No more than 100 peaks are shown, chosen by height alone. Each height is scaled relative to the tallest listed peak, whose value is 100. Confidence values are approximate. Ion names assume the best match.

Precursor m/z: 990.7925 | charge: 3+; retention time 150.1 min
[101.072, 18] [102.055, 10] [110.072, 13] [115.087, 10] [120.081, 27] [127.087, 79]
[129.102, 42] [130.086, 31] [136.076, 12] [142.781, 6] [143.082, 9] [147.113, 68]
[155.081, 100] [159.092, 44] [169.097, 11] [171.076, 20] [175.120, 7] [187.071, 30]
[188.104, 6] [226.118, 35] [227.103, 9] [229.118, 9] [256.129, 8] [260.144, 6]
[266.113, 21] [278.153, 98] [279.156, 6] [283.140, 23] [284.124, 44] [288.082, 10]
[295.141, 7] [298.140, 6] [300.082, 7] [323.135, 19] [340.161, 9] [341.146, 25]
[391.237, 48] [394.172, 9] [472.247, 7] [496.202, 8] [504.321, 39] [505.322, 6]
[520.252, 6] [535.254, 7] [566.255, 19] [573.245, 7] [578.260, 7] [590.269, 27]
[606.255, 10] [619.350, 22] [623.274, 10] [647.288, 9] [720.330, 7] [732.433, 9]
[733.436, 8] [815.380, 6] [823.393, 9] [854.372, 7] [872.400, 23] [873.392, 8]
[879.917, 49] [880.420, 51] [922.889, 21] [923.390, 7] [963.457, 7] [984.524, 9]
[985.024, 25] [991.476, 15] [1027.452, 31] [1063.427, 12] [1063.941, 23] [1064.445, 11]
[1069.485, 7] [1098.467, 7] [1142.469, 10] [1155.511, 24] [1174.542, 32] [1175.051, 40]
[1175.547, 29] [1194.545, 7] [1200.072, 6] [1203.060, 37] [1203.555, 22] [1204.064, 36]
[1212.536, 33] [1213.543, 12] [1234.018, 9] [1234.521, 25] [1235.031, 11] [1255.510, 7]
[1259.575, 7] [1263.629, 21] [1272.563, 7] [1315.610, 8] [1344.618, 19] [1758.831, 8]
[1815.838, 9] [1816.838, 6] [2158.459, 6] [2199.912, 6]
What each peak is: 147.113 y1 +K, 278.153 y2 +M, 391.237 y3 +I, 504.321 y4 +I, 619.350 y5 +D, 732.433 y6 +L, 1263.629 y10, 823.393 y14(2+), 1758.831 y15 +P[Oxidation], 879.917 y15(2+), 1815.838 y16 +G, 1069.485 y19(2+) +GHQ, 1174.542 y21(2+) +PP[Oxidation], 1203.060 y22(2+) +G, 1315.610 y24(2+) +PQ, 155.081 b2 +GP, 284.124 b3 +E, 341.146 b4 +G, 566.255 b6 +PQ, 623.274 b7 +G, 720.330 b8 +P, 1027.452 b11 +P[Oxidation]GH, 1155.511 b12 +Q, 578.260 b12(2+), 1212.536 b13 +G, 854.372 b18(2+), 1063.427 b21(2+) +EC[Carbamidomethyl]E, 1234.018 b24(2+) +ILD, 129.102 y1-H2O, 130.086 y1-NH3, 260.144 y2-H2O, 963.457 y17-H2O(2+), 266.113 b3-H2O, 323.135 b4-H2O, 606.255 b7-NH3, 127.087 a2, 256.129 a3, 143.082 P[Oxidation]G-CO internal, 171.076 P[Oxidation]G internal, 187.071 EG internal, 226.118 PQ internal, 227.103 PE internal, 229.118 LD internal, 283.140 GPQ internal, 340.161 GPQG internal, 496.202 P[Oxidation]P[Oxidation]GPD internal, 590.269 PP[Oxidation]GHQG internal, 101.072 imm(Q), 102.055 imm(E), 110.072 imm(H), 279.156 y2 M+1, 505.322 y4 M+1, 733.436 y6 M+1, 880.420 y15(2+) M+1, 1175.051 y21(2+) M+1, 1175.547 y21(2+) M+2, 1203.555 y22(2+) M+1, 1204.064 y22(2+) M+2, 1213.543 b13 M+1, 1234.521 b24(2+) M+1, 1235.031 b24(2+) M+2, 1816.838 y16 M+1
Peptide matches:
* GPEGPQGPP[Oxidation]GHQGP[Oxidation]P[Oxidation]GPDEC[Carbamidomethyl]EILDIIMK [65%]
* GPEGPQGPP[Oxidation]GHQGPP[Oxidation]GP[Oxidation]DEC[Carbamidomethyl]EILDIIMK [5%]
* anything else [30%]
These differ only in where the modification sits.

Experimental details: Taxon: Homo sapiens. Sample conditions: material: brain microvessels; extract: tryptic peptides (FASP). Proteins were subjected to digestion with trypsin. The mass spectrometer used was Q Exactive HF, with HCD as the fragmentation method.